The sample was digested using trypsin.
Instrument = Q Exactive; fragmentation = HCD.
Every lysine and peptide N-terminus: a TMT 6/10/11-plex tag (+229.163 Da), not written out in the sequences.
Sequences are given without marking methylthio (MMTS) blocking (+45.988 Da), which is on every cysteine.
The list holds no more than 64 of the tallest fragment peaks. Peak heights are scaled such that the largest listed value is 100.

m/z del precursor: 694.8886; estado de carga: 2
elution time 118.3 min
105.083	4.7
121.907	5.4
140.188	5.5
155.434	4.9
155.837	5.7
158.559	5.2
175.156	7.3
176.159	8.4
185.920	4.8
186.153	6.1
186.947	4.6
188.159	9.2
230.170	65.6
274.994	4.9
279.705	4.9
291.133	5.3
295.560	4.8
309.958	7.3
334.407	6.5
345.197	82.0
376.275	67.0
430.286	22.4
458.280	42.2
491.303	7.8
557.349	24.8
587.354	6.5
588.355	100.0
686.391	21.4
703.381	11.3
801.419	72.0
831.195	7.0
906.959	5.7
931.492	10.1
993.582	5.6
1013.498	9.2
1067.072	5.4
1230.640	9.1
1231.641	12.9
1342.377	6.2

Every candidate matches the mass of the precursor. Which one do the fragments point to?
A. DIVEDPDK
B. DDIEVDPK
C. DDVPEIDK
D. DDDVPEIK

The answer is A.

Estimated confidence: 99%
Matched peaks:
  230.170 tag ion
  345.197 b1
  376.275 y1
  430.286 a2
  458.280 b2
  491.303 y2
  557.349 b3
  588.355 y3
  686.391 b4
  703.381 y4
  801.419 b5
  931.492 y6
  1013.498 b7